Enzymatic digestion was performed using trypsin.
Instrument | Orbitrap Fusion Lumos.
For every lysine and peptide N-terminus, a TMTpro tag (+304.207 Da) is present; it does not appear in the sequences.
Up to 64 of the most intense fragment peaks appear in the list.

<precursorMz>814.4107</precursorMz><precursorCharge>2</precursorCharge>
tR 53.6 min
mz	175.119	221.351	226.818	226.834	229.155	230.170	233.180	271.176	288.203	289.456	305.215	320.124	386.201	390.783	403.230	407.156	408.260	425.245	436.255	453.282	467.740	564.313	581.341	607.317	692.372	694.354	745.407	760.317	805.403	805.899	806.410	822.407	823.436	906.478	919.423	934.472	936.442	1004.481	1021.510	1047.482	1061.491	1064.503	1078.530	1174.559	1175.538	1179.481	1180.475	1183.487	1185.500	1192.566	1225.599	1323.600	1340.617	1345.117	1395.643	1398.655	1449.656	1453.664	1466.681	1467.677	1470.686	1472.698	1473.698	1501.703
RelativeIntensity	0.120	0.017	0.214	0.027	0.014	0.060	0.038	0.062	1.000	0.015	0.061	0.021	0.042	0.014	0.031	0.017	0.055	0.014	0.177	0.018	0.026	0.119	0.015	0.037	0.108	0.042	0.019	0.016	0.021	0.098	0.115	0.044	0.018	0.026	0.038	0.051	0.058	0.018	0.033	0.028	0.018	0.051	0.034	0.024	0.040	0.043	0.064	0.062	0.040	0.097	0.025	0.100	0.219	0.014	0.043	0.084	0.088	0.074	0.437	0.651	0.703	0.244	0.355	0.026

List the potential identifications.
MQQNQSGFDLR [99%]

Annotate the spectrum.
[(288.203, "y2"), (1340.617, "b9"), (436.255, "b1"), (175.119, "y1"), (564.313, "b2"), (806.410, "b4"), (692.372, "b3"), (1323.600, "b9-17"), (805.899, "p-17^2"), (1192.566, "y10"), (271.176, "y2-17"), (305.215, "whole tag"), (936.442, "y8"), (408.260, "a1"), (934.472, "b5"), (1064.503, "y9"), (822.407, "y7"), (694.354, "y6"), (386.201, "y3-17"), (1175.538, "y10-17"), (919.423, "y8-17"), (607.317, "y5"), (1078.530, "b7"), (1021.510, "b6"), (403.230, "y3"), (1047.482, "y9-17"), (906.478, "a5"), (1225.599, "b8"), (1174.559, "y10-18"), (320.124, "internal-GFD"), (805.403, "p-18^2"), (1061.491, "b7-17"), (1004.481, "b6-17"), (407.156, "internal-SGFD")]

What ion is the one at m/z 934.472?
That peak, m/z 934.472, is b5: the first 5 residues (MQQNQ), charge 1+.

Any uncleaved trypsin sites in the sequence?
The peptide contains none.

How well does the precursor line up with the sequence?
The deviation from the calculated m/z of 814.4127 is -2.5 ppm.

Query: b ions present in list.
b1, b2, b3, b4, b5, b6, b7, b8 and b9.